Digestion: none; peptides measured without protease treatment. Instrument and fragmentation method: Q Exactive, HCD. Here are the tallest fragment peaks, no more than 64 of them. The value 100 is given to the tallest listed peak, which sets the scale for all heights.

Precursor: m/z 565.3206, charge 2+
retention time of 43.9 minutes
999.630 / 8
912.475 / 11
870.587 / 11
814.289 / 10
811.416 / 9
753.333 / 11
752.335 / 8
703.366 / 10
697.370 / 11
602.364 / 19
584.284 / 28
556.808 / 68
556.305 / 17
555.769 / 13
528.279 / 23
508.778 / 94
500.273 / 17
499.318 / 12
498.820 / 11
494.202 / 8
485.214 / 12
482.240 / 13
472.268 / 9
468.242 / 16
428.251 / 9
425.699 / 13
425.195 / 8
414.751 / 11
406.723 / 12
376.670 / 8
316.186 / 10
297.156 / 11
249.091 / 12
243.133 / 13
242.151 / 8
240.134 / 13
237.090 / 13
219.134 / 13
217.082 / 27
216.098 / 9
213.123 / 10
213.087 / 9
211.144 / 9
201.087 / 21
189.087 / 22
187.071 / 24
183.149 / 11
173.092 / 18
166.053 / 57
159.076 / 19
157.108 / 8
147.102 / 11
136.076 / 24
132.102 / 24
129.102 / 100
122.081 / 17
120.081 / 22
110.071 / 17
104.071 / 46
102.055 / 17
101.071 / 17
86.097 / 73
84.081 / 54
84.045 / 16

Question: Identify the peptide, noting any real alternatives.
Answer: RELEQRVSL
Reliability: good, 95%

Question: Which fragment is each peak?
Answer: 132.102 = y1+, 219.134 = y2+, 602.364 = y5+, 528.279 = b4+, 406.723 = b6++, 556.808 = precursor-NH3++, 84.045 = imm E-H2O, 86.097 = imm L/I, 101.071 = imm Q, 102.055 = imm E

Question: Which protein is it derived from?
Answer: Serine/threonine-protein kinase TAO1 (TAOK1, Q7L7X3), residues 832 to 840.

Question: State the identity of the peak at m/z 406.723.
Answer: m/z 406.723, ion b6++, the first 6 residues (RELEQR), charge 2+.

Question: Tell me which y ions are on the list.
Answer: y1, y2 and y5.